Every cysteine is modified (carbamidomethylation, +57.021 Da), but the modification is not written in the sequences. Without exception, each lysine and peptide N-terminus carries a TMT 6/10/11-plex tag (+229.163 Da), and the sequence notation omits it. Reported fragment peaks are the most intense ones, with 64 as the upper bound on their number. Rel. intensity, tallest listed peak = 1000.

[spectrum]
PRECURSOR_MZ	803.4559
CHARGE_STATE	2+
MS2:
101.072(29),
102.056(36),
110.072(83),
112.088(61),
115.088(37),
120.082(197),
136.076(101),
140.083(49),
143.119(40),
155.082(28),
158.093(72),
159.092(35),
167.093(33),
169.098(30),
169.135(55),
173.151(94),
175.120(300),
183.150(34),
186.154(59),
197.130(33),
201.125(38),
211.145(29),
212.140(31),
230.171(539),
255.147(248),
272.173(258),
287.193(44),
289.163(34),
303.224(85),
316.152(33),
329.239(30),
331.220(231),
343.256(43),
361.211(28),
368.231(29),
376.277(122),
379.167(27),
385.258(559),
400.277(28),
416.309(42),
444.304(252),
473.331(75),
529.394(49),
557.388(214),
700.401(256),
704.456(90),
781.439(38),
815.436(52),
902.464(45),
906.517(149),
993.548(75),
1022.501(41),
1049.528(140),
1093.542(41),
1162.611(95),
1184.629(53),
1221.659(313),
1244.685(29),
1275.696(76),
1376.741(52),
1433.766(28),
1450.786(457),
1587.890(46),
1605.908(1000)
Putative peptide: TLIFSDSLDIPR
Reliability: very high, 99%
Mods: only the fixed ones
Formula: C70[13C]4H121N16[15N]O22
Explained intensity: 74%
Cleavages seen: 10 of 11
Protein match: Nicotinate phosphoribosyltransferase (pncB, Q0K8J9)
Residues: 305-316
Protein's organism: Cupriavidus necator
Order not shown by the fragments: L8-D9
Labelled peaks:
mz,ion
1605.908,p
385.258,y3
230.171,whole tag
1221.659,b9
175.120,y1
272.173,y2
700.401,y6
444.304,b2
255.147,y2-NH3
331.220,b1
557.388,b3
120.082,imm F
906.517,b6
1049.528,y9
1162.611,y10
704.456,b4
303.224,a1
1275.696,y11
993.548,b7
158.093,y1-NH3
112.088,imm R-NH3
815.436,y7
529.394,a3
902.464,y8
416.309,a2
201.125,int SL
183.150,int IP-CO
316.152,int DSL
211.145,int IP
368.231,y3-NH3

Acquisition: The biological material was derived from Cupriavidus necator H16. Sample details: strain: H16; material: cells. Protein cleavage by trypsin. Data were collected on Q Exactive. Fragment m/z values are singly charged equivalents where a charge could be assigned, and as recorded otherwise.